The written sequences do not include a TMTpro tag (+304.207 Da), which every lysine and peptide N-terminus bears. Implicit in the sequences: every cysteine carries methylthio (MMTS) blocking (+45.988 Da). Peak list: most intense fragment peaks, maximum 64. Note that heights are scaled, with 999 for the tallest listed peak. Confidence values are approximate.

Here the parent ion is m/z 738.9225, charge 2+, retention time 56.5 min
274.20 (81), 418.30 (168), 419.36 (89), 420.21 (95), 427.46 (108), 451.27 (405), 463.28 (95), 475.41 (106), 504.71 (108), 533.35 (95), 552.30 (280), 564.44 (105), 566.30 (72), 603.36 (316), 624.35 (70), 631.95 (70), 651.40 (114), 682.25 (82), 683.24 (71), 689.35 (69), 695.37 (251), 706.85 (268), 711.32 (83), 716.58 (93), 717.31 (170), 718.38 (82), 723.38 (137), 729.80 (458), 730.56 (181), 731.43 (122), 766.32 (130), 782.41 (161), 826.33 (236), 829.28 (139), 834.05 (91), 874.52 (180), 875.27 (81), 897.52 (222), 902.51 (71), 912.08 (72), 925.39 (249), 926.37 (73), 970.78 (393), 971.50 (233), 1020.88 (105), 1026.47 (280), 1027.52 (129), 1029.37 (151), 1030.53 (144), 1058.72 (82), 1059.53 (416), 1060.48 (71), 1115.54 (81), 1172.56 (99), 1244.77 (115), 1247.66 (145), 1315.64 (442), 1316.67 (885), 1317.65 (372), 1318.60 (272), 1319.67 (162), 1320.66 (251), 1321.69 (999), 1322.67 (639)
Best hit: GGFEMVTK - firm
Calculated mass: 1475.8303 Da; Precursor error: +0.1 ppm; Bonds covered: 6 of 7; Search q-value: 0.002; Protein match: Lysine-specific demethylase 5A (KDM5A, P29375); Organism: Homo sapiens; Measured neutral mass: 1475.830 Da
Peak annotations: y1 (451.27), y2 (552.30), b3 (566.30), y3 (651.40), b4 (695.37), p-H2O++ (729.80), y4 (782.41), b5 (826.33), b6 (925.39), b6 13C (926.37), b7 (1026.47), b7 13C (1027.52), y7 (1115.54)

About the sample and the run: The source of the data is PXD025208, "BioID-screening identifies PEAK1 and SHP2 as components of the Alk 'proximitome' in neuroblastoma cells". The sample under study is from Homo sapiens. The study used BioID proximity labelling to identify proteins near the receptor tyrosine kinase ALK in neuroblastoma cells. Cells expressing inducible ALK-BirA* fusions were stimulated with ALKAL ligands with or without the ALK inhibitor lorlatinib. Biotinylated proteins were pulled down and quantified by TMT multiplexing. The protease here was trypsin. The mass spectrometer used was Orbitrap Fusion Lumos, with CID as the fragmentation method. Fragment masses are of low resolution, good to about 0.5 m/z.